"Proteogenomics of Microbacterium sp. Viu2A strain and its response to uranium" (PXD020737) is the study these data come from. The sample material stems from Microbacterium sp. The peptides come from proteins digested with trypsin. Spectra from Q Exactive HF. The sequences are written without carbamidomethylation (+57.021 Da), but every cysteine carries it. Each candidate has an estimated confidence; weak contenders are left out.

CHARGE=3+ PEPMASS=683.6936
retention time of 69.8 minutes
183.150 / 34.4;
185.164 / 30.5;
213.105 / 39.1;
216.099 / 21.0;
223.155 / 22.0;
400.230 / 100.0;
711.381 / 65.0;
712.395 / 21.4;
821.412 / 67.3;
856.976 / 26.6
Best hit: LVPIEQVQDGTGTPVDPQR
Confidence: 0.60
Other candidates: none close
Measured neutral mass: 2048.059 Da
Labelled peaks:
- 400.230: y3
- 711.381: y6
- 185.164: a2
- 216.099: int(GTG)